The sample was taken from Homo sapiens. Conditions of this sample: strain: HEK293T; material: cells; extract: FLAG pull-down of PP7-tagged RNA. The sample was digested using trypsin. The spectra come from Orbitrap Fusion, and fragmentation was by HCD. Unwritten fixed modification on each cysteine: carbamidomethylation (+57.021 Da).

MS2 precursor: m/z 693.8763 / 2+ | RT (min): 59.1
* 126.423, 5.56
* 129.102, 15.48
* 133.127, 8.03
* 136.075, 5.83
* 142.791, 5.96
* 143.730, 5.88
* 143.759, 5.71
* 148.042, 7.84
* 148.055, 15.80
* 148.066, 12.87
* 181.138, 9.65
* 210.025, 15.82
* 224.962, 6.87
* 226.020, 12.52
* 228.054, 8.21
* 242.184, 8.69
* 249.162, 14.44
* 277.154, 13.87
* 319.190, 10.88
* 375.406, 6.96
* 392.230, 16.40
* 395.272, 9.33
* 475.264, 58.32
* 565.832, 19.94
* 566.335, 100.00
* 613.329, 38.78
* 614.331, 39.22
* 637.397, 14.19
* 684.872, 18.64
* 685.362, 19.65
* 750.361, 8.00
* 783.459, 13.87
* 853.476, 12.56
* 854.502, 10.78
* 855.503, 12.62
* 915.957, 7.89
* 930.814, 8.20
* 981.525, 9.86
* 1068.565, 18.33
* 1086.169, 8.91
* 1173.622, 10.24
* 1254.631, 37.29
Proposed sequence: K(+4)GESQTDIEITR(+6) - very strong
Precursor mass error: -1.1 ppm
Bond coverage: 7 of 11
Precursor neutral mass: 1385.738 Da
Marked peaks:
| m/z | ion |
|---|---|
| 181.14 | y(1) |
| 395.27 | y(3) |
| 637.40 | y(5) |
| 853.48 | y(7) |
| 981.53 | y(8) |
| 1068.57 | y(9) |
| 1254.63 | y(11) |
| 319.19 | b(3) |
| 750.36 | b(7) |
| 684.87 | parent-18^2 |
| 685.36 | parent-17^2 |